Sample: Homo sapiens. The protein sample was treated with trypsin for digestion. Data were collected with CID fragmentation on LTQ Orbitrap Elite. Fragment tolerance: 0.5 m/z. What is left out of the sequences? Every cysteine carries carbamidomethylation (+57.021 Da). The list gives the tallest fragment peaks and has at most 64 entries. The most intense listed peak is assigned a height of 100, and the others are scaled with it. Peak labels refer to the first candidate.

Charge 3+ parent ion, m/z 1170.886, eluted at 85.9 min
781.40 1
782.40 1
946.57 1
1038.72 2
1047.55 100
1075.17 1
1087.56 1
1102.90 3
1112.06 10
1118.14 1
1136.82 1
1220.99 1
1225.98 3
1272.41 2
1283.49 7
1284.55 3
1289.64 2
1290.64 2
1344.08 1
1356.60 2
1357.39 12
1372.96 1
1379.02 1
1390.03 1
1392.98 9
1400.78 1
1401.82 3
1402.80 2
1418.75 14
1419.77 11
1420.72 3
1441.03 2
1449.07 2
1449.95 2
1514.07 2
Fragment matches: y23++ at 1225.98; y24++ +D at 1283.49; y27++ +LAF at 1449.07; b12 at 1418.75; y21-H2O++ at 1102.90; b12-NH3 at 1401.82; b12-NH3 isotope at 1402.80; b12 isotope at 1419.77
Candidates:
- EENIELAFDDLEPPTDDSVAAVDQASHQSLVR (prob. 60%)